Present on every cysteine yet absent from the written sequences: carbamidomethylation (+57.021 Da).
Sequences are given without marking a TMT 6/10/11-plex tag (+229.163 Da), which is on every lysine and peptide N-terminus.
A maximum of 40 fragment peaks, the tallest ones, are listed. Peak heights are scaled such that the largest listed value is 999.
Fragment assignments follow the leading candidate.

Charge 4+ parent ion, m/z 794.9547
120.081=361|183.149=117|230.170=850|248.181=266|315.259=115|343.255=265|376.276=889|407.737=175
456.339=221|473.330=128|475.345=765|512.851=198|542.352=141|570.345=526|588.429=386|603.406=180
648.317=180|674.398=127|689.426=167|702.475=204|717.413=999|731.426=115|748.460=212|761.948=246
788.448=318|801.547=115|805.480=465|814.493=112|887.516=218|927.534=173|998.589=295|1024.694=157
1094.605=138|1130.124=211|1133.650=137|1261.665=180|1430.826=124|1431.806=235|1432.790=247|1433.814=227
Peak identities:
| m/z | ion |
|---|---|
| 376.276 | y1 |
| 475.345 | y2 |
| 588.429 | y3 |
| 748.460 | y4 |
| 805.480 | y5 |
| 788.448 | y20 3+ |
| 570.345 | b4 |
| 717.413 | b5 |
| 998.589 | b8 |
| 1094.605 | b19 2+ |
| 1130.124 | b20 2+ |
| 731.426 | y4-NH3 |
| 542.352 | a4 |
| 120.081 | imm F |
| 230.170 | cleaved tag |
Assignment: GPSVFPLAPSSKSTSGGTAALGCLVK
Confidence: fairly high
Chemical formula: C133[13C]12H241N32[15N]3O41S | Calculated mass: 3175.7884 Da | Precursor mass error: +0.4 ppm | Backbone bonds with an ion: 11 of 25 | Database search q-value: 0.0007 | Neutral mass: 3175.790 Da | Order not shown by the fragments: G1-V4, L7-A8, P9-A19

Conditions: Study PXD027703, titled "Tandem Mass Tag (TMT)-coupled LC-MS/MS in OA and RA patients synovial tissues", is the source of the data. Source organism: Homo sapiens. Conditions of this sample: run type: fraction series; material: synovial tissue; mixed groups: rheumatoid arthritis pools and osteoarthritis pools; extract: high pH reversed-phase peptide fraction. Digestion enzyme: trypsin. Peptides were fragmented with HCD and the spectra were recorded on Q Exactive.